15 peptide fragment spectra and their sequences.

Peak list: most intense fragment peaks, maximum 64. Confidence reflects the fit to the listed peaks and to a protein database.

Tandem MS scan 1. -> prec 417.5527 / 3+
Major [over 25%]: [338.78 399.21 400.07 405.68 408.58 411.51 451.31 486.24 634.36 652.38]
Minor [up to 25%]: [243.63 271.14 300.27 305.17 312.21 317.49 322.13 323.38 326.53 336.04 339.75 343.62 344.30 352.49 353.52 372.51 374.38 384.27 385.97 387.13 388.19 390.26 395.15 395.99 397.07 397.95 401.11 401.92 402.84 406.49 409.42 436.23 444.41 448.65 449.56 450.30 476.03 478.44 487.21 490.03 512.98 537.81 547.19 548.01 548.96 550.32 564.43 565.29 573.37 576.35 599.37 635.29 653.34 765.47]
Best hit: (tmtpro)-MESLSSHR, firm
PTMs: a TMTpro tag on the N-terminus
Molecular formula: C45[13C]7H88N14[15N]2O17S
Calculated monoisotopic mass: 1249.6410 Da
Mass error: -3.7 ppm
Measured neutral mass: 1249.636 Da
Residues whose order the peaks leave open: H7-R8
Explained peaks: 243.63 y4²⁺ | 300.27 y5²⁺ | 312.21 y2 | 343.62 y6²⁺ | 399.21 y3 | 408.58 y7²⁺ | 411.51 parent-H2O³⁺ | 436.23 b1 | 486.24 y4 | 487.21 y4 isotope | 547.19 b2-H2O | 565.29 b2 | 599.37 y5 | 634.36 b3-H2O | 635.29 b3-H2O isotope | 652.38 b3 | 653.34 b3 isotope | 765.47 b4

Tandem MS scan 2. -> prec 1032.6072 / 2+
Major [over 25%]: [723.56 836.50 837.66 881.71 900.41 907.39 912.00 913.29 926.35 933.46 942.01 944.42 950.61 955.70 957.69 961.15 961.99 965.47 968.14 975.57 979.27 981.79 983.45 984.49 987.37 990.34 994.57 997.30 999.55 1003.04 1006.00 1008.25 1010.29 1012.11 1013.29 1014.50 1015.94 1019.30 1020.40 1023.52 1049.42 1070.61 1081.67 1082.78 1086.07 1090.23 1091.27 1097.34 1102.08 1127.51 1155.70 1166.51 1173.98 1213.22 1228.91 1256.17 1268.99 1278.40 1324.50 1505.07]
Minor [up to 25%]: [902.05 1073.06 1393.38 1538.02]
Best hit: (tmtpro)-AIAYLFPSGLFEK(tmtpro), good
PTMs: a TMTpro tag on the N-terminus and a TMTpro tag on K13
Molecular formula: C88[13C]14H156N16[15N]4O24
Calculated monoisotopic mass: 2063.1952 Da
Mass error: +2.2 ppm
Measured neutral mass: 2063.200 Da
Residues whose order the peaks leave open: A1-Y4, P7-K13
Explained peaks: 723.56 b4 | 836.50 b5 | 837.66 b5 isotope | 983.45 b6 | 1023.52 parent-H2O²⁺ | 1081.67 y7 | 1082.78 y7 isotope | 1228.91 y8

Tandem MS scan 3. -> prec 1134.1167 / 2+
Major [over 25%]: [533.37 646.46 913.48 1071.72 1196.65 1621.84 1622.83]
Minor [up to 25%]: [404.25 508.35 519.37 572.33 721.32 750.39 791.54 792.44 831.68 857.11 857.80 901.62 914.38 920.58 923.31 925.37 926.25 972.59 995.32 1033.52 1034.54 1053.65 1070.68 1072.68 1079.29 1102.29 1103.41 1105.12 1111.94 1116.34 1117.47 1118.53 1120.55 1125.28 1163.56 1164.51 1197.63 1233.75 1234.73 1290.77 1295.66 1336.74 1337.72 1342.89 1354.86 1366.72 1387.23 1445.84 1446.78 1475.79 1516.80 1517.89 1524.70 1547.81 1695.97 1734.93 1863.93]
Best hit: (tmtpro)-VELPGTAVPSVPEDAAPASR, good
PTMs: a TMTpro tag on the N-terminus
Molecular formula: C93[13C]7H164N24[15N]2O33
Calculated monoisotopic mass: 2266.2130 Da
Mass error: +2.6 ppm
Measured neutral mass: 2266.219 Da
Residues whose order the peaks leave open: G5-T6, P9-V11, P12-D14, A15-R20
Explained peaks: 404.25 b1 | 533.37 b2 | 572.33 y6 | 646.46 b3 | 901.62 b6 | 913.48 y9 | 914.38 y9 isotope | 972.59 b7 | 1053.65 b8-H2O | 1071.72 b8 | 1072.68 b8 isotope | 1125.28 parent-H2O²⁺ | 1196.65 y12 | 1197.63 y12 isotope | 1295.66 y13 | 1336.74 b11-H2O | 1337.72 b11-H2O isotope | 1354.86 b11 | 1366.72 y14 | 1524.70 y16 | 1621.84 y17 | 1622.83 y17 isotope | 1695.97 b14 | 1734.93 y18 | 1863.93 y19

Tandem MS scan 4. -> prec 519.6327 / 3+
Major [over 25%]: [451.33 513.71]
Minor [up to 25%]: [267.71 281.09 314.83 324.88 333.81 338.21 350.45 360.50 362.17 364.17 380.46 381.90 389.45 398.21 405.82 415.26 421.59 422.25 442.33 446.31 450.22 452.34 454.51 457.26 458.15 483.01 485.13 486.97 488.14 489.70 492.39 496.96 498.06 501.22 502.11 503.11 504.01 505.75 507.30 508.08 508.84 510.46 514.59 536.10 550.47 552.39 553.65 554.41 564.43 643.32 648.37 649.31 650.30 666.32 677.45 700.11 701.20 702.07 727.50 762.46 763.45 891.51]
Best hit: (tmtpro)-M(ox)ITPEDVK(tmtpro), good
PTMs: a TMTpro tag on the N-terminus, oxidation on M1 and a TMTpro tag on K8
Molecular formula: C56[13C]14H119N11[15N]4O21S
Calculated monoisotopic mass: 1555.8777 Da
Mass error: -0.9 ppm
Measured neutral mass: 1555.876 Da
Residues whose order the peaks leave open: P4-D6
Explained peaks: 446.31 y5²⁺ | 451.33 y1 | 496.96 y6²⁺ | 513.71 parent-H2O³⁺ | 550.47 y2 | 553.65 y7²⁺ | 666.32 b3 | 891.51 y5

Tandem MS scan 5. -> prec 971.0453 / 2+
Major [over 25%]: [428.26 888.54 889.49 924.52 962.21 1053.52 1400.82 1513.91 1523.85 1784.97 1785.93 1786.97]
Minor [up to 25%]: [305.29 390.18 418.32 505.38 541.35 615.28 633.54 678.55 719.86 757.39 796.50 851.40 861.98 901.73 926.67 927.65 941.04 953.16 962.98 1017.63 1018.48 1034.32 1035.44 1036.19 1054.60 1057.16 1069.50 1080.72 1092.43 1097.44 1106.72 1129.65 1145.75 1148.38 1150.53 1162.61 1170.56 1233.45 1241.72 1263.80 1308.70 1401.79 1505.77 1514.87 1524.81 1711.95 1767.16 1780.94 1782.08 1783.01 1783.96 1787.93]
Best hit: (tmtpro)-LSQYQEPLHLPGVR, firm
PTMs: a TMTpro tag on the N-terminus
Molecular formula: C82[13C]7H142N22[15N]2O24
Calculated monoisotopic mass: 1940.0804 Da
Mass error: -2.3 ppm
Measured neutral mass: 1940.076 Da
Residues whose order the peaks leave open: P11-V13
Explained peaks: 418.32 b1 | 428.26 y4 | 505.38 b2 | 541.35 y5 | 615.28 b3-H2O | 633.54 b3 | 678.55 y6 | 757.39 b10²⁺ | 796.50 b4 | 888.54 y8 | 889.49 y8 isotope | 924.52 b5 | 962.21 parent-H2O²⁺ | 1017.63 y9 | 1018.48 y9 isotope | 1035.44 b6-H2O | 1053.52 b6 | 1054.60 b6 isotope | 1145.75 y10 | 1150.53 b7 | 1263.80 b8 | 1308.70 y11 | 1400.82 b9 | 1401.79 b9 isotope | 1505.77 y13-H2O | 1513.91 b10 | 1514.87 b10 isotope | 1523.85 y13 | 1524.81 y13 isotope | 1767.16 b13

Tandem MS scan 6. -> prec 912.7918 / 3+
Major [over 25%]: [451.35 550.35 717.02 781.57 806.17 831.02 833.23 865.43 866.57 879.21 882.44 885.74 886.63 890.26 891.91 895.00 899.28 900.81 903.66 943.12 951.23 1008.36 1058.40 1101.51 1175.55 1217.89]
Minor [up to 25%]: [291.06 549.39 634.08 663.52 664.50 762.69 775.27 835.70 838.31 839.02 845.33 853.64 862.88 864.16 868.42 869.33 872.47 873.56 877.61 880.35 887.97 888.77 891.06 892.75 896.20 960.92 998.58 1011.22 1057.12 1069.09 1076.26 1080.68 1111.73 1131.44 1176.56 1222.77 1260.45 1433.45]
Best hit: (ac)-MEPNDSTSTAVEEPDSLEVLVK(tmtpro), firm
PTMs: acetylation on the N-terminus and a TMTpro tag on K22
Molecular formula: C110[13C]7H191N25[15N]2O45S
Calculated monoisotopic mass: 2735.3384 Da
Mass error: +5.6 ppm
Measured neutral mass: 2735.354 Da
Residues whose order the peaks leave open: M1-E2, P3-S6, S8-T9, P14-E18
Explained peaks: 451.35 y1 | 550.35 y2 | 663.52 y3 | 717.02 y10²⁺ or b13²⁺ | 762.69 y4 | 781.57 y11²⁺ | 831.02 y12²⁺ | 866.57 y13²⁺ | 960.92 y15²⁺ | 1011.22 y16²⁺ | 1058.40 b10-H2O | 1076.26 b10 | 1175.55 b11 | 1176.56 b11 isotope | 1217.89 y20²⁺ | 1433.45 b13

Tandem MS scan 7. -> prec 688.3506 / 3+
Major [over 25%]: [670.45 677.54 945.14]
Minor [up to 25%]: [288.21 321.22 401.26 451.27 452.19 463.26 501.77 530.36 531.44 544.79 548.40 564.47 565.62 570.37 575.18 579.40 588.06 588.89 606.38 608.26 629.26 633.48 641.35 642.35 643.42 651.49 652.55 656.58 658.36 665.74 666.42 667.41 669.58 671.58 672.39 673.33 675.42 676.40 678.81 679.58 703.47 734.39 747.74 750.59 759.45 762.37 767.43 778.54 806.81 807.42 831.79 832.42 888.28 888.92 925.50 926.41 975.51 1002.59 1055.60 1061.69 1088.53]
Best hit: (tmtpro)-NDVEYYSETQELLR, good
PTMs: a TMTpro tag on the N-terminus
Molecular formula: C84[13C]7H140N20[15N]2O32
Calculated monoisotopic mass: 2062.0180 Da
Mass error: +5.8 ppm
Measured neutral mass: 2062.030 Da
Residues whose order the peaks leave open: N1-V3, S7-E8
Explained peaks: 288.21 y2 | 401.26 y3 | 530.36 y4 | 544.79 b6²⁺ | 633.48 b3 | 641.35 y5-NH3 | 651.49 y10²⁺ | 658.36 y5 | 703.47 b9²⁺ | 734.39 a4 | 759.45 y6 | 762.37 b4 | 767.43 b10²⁺ | 831.79 b11²⁺ | 888.28 b12²⁺ or y7 | 925.50 b5 | 926.41 b5 isotope | 945.14 b13²⁺ | 975.51 y8 | 1088.53 b6

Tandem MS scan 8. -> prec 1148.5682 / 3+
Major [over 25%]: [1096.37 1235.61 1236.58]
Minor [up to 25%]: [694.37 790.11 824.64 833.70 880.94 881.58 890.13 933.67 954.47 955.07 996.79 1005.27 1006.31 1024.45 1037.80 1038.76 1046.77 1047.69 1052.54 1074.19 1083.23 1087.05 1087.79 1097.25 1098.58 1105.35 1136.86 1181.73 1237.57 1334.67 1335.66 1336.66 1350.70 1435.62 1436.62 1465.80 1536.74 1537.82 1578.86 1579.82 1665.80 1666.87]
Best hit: (tmtpro)-VNISSSLESEDISLETTVPTDDISSSEER, good
PTMs: a TMTpro tag on the N-terminus
Molecular formula: C136[13C]7H236N34[15N]2O61
Calculated monoisotopic mass: 3442.6647 Da
Mass error: +5.2 ppm
Measured neutral mass: 3442.683 Da
Residues whose order the peaks leave open: V1-D11, S13-E15, P19-R29
Explained peaks: 790.11 b12²⁺ | 954.47 b15²⁺ | 1005.27 b16²⁺ | 1046.77 b17-H2O²⁺ | 1096.37 b18-H2O²⁺ | 1105.35 b18²⁺ | 1235.61 y11 | 1236.58 y11 isotope | 1334.67 y12 | 1335.66 y12 isotope | 1465.80 b11 | 1536.74 y14 | 1537.82 y14 isotope | 1578.86 b12 | 1579.82 b12 isotope

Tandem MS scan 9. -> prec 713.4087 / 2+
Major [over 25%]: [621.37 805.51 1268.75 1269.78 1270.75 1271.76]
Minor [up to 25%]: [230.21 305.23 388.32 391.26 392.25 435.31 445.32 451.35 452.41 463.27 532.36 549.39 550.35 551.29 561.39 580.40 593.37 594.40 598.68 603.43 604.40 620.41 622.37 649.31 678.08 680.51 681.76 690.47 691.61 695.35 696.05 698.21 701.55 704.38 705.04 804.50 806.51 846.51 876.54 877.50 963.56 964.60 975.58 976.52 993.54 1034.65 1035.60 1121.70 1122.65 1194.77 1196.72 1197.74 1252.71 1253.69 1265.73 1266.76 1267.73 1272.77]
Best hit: (tmtpro)-SASAPQEK(tmtpro), firm
PTMs: a TMTpro tag on the N-terminus and a TMTpro tag on K8
Molecular formula: C49[13C]14H106N12[15N]4O20
Calculated monoisotopic mass: 1424.8120 Da
Mass error: -6.4 ppm
Measured neutral mass: 1424.803 Da
Residues whose order the peaks leave open: P5-Q6
Explained peaks: 392.25 b1 | 435.31 a2 | 445.32 b2-H2O | 451.35 y1 | 452.41 y1 isotope | 463.27 b2 | 532.36 b3-H2O | 550.35 b3 | 551.29 b3 isotope | 580.40 y2 | 593.37 a4 | 603.43 b4-H2O | 621.37 b4 | 622.37 b4 isotope | 704.38 parent-H2O²⁺ | 805.51 y4 | 806.51 y4 isotope | 846.51 b6 | 876.54 y5 | 877.50 y5 isotope | 963.56 y6 | 964.60 y6 isotope | 975.58 b7 | 976.52 b7 isotope | 1034.65 y7 | 1035.60 y7 isotope

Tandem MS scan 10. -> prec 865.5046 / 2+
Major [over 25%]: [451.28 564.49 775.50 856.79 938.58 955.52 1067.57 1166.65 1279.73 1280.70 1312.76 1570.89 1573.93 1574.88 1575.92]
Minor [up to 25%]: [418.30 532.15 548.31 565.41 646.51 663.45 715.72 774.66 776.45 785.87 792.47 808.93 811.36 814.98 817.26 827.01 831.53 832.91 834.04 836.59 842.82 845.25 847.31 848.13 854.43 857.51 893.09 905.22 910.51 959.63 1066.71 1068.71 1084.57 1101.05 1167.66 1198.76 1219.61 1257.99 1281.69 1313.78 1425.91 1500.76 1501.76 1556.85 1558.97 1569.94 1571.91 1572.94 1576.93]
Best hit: (tmtpro)-LNNEYEVIK(tmtpro), firm
PTMs: a TMTpro tag on the N-terminus and a TMTpro tag on K9
Molecular formula: C66[13C]14H130N14[15N]4O23
Calculated monoisotopic mass: 1728.9907 Da
Mass error: +2.3 ppm
Measured neutral mass: 1728.995 Da
Residues whose order the peaks leave open: none
Explained peaks: 418.30 b1 | 451.28 y1 | 564.49 y2 | 565.41 y2 isotope | 646.51 b3 or y3-NH3 | 663.45 y3 | 774.66 y4-H2O | 775.50 b4 | 776.45 b4 isotope | 792.47 y4 | 856.79 parent-H2O²⁺ | 910.51 a5 | 938.58 b5 | 955.52 y5 | 1066.71 y6-H2O | 1067.57 b6 | 1068.71 b6 isotope | 1084.57 y6 | 1166.65 b7 | 1167.66 b7 isotope | 1198.76 y7 | 1279.73 b8 | 1280.70 b8 isotope | 1312.76 y8 | 1313.78 y8 isotope

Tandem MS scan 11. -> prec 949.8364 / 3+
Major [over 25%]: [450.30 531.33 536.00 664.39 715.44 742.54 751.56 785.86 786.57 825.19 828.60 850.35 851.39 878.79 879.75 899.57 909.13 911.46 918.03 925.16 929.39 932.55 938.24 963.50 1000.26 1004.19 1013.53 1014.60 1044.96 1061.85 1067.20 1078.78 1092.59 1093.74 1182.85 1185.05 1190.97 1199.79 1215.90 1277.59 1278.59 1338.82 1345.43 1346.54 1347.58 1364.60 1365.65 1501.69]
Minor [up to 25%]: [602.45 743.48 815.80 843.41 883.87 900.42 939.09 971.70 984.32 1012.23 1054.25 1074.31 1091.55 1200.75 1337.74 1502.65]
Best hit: (tmtpro)-LIALLANGEFHSGEQLGETLGMSR, firm
PTMs: a TMTpro tag on the N-terminus
Molecular formula: C118[13C]7H204N32[15N]2O39S
Calculated monoisotopic mass: 2846.4921 Da
Mass error: -1.7 ppm
Measured neutral mass: 2846.487 Da
Residues whose order the peaks leave open: G8-E9, G13-E14, G17-E18, T19-R24
Explained peaks: 450.30 y4 or b6²⁺ | 531.33 b2 | 602.45 b3 | 664.39 y6 | 715.44 b4 | 751.56 y14²⁺ | 785.86 b12²⁺ | 825.19 y15²⁺ | 828.60 b5 | 850.35 y8 | 851.39 y8 isotope | 878.79 b14²⁺ | 899.57 b6 | 900.42 b6 isotope | 909.13 y17-H2O²⁺ | 918.03 y17²⁺ | 963.50 y9 | 1013.53 b7 | 1067.20 y20²⁺ | 1091.55 y10 | 1092.59 b18²⁺ | 1199.79 b20²⁺ or b9 | 1215.90 y23²⁺ | 1277.59 y12 | 1278.59 y12 isotope | 1364.60 y13 | 1365.65 y13 isotope | 1501.69 y14 | 1502.65 y14 isotope

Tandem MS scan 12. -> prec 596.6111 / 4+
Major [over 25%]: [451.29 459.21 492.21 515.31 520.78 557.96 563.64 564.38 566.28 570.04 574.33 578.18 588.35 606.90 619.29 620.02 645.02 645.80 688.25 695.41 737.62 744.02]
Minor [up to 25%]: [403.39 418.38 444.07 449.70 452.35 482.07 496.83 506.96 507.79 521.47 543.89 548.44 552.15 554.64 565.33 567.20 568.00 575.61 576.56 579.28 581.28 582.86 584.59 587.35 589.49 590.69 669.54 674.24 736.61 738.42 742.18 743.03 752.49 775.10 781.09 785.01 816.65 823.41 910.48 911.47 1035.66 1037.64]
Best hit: (tmtpro)-RPLILQLVHVSQEDK(tmtpro), firm
PTMs: a TMTpro tag on the N-terminus and a TMTpro tag on K15
Molecular formula: C95[13C]14H185N25[15N]4O29
Calculated monoisotopic mass: 2382.4244 Da
Mass error: -3.8 ppm
Measured neutral mass: 2382.415 Da
Residues whose order the peaks leave open: R1-L5, Q6-L7
Explained peaks: 451.29 y1 | 452.35 y1 isotope | 459.21 b9³⁺ | 492.21 b10³⁺ | 566.28 y2 | 567.20 y2 isotope | 570.04 b7²⁺ | 606.90 b13³⁺ | 619.29 b8²⁺ | 645.02 b14³⁺ | 688.25 b9²⁺ | 695.41 y3 | 737.62 b10²⁺ | 744.02 y10²⁺ | 781.09 b11²⁺ | 823.41 y4 | 910.48 y5 | 911.47 y5 isotope

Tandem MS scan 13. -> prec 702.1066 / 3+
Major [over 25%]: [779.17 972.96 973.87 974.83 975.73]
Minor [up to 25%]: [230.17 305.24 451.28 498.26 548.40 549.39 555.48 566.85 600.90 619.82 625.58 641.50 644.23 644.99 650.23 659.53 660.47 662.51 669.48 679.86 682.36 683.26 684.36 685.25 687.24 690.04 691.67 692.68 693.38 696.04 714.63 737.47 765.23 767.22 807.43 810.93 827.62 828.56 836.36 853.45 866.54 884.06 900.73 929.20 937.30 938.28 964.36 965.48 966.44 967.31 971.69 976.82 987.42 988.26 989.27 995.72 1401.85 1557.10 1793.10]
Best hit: (tmtpro)-K(tmtpro)EEK(tmtpro)EPK(tmtpro), good
PTMs: a TMTpro tag on the N-terminus, a TMTpro tag on K1, a TMTpro tag on K4 and a TMTpro tag on K7
Molecular formula: C70[13C]28H166N14[15N]8O26
Calculated monoisotopic mass: 2103.3046 Da
Mass error: -3.1 ppm
Measured neutral mass: 2103.298 Da
Residues whose order the peaks leave open: none
Explained peaks: 548.40 y2 | 549.39 y2 isotope | 555.48 y4²⁺ | 619.82 y5²⁺ | 660.47 y3-NH3 | 684.36 y6²⁺ | 714.63 b4²⁺ | 779.17 b5²⁺ | 827.62 b6²⁺ | 995.72 b3

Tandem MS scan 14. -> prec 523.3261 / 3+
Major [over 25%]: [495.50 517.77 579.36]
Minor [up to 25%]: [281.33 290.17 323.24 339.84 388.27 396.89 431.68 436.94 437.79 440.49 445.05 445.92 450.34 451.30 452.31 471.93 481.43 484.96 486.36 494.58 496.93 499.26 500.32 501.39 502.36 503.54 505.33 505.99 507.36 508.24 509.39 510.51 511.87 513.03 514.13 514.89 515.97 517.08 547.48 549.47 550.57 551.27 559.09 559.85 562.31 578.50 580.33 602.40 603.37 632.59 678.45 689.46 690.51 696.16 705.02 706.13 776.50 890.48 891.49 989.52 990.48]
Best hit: (tmtpro)-ALISSNVQK(tmtpro), firm
PTMs: a TMTpro tag on the N-terminus and a TMTpro tag on K9
Molecular formula: C57[13C]14H124N14[15N]4O20
Calculated monoisotopic mass: 1566.9590 Da
Mass error: -1.6 ppm
Measured neutral mass: 1566.956 Da
Residues whose order the peaks leave open: A1-I3
Explained peaks: 290.17 y2²⁺ | 440.49 y5²⁺ | 445.92 b6²⁺ | 451.30 y1 | 452.31 y1 isotope | 495.50 b7²⁺ | 562.31 y2-NH3 | 579.36 y2 | 580.33 y2 isotope | 602.40 b3 | 603.37 b3 isotope | 689.46 b4 | 690.51 b4 isotope | 776.50 b5 | 890.48 b6 | 891.49 b6 isotope | 989.52 b7 | 990.48 b7 isotope

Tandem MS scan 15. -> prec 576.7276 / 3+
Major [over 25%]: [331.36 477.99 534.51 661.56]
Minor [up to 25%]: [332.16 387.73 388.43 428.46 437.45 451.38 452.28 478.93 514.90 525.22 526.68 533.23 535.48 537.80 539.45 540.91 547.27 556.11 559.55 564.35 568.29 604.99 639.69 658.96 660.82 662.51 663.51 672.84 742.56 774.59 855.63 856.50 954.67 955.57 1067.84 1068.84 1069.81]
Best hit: (tmtpro)-NIPIIVLPLK(tmtpro), firm
PTMs: a TMTpro tag on the N-terminus and a TMTpro tag on K10
Molecular formula: C71[13C]14H148N14[15N]4O18
Calculated monoisotopic mass: 1727.1570 Da
Mass error: +2.3 ppm
Measured neutral mass: 1727.161 Da
Residues whose order the peaks leave open: N1-I5
Explained peaks: 331.36 y3²⁺ | 387.73 y4²⁺ | 451.38 y1 | 452.28 y1 isotope | 477.99 b6²⁺ | 534.51 b7²⁺ | 564.35 y2 | 639.69 b9²⁺ | 661.56 y3 | 662.51 y3 isotope | 855.63 b5 | 856.50 b5 isotope | 954.67 b6 | 955.57 b6 isotope | 1067.84 b7 | 1068.84 b7 isotope

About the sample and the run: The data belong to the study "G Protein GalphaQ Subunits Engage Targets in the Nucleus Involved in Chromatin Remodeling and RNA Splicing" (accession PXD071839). organism=Homo sapiens. Conditions of this sample: strain: HEK293A; material: cells; extract: streptavidin pulldown of biotinylated proteins; multiplexed conditions: Galphaq(Q209L)-TurboID, Galphaq(wild type)-TurboID, TurboID-CaaX control. Proteins were proteolysed with trypsin. Acquired on Orbitrap Fusion with CID. The fragment scans are low resolution (about ±0.5 m/z).